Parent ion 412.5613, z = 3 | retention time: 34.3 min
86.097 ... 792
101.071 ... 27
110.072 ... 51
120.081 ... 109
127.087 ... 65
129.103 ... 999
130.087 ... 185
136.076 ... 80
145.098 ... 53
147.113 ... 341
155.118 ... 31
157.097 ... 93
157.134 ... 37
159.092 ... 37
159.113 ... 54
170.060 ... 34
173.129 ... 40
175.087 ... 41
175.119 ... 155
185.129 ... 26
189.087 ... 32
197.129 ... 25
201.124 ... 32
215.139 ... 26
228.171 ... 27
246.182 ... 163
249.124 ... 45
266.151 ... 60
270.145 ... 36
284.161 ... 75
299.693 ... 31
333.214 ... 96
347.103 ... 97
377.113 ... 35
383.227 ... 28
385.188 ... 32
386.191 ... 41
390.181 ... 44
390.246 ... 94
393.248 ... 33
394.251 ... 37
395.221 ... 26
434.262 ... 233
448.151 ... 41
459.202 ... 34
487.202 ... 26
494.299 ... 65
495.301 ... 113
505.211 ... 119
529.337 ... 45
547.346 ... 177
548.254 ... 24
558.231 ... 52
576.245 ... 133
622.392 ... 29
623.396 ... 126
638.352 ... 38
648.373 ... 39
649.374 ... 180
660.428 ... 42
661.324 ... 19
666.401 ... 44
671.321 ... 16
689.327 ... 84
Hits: {"KTC(+57.02)DALLTSVK": "99%"}
Formula: C52H94N14O18S
Theoretical neutral mass: 1234.6591 Da
Mass error: +2.4 ppm
Explained intensity: 65%
Cleavages seen: 8 of 10
Organism: Dreissena polymorpha
Marked peaks: 86.097 Imm-L/I, 129.103 y1-H2O, 130.087 y1-NH3, 147.113 y1, 157.134 int. AL-CO, 185.129 int. AL, 189.087 int. TS, 197.129 int. LT-H2O, 215.139 int. LT, 228.171 y2-H2O, 246.182 y2, 333.214 y3, 347.103 int. C(+57.02)DA, 377.113 int. TC(+57.02)D, 390.181 b3, 434.262 y4, 448.151 int. TC(+57.02)DA, 487.202 b4-H2O, 505.211 b4, 529.337 y5-H2O, 547.346 y5, 548.254 a5, 558.231 b5-H2O, 576.245 b5, 660.428 y6, 671.321 b6-H2O, 689.327 b6

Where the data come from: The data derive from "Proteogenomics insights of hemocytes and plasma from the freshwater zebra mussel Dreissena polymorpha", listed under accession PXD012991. organism=Dreissena polymorpha. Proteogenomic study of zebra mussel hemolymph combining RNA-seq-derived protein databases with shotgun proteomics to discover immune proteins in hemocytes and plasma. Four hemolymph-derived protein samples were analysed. The protein sample was treated with trypsin for digestion. The experiment used Q Exactive as its mass spectrometer.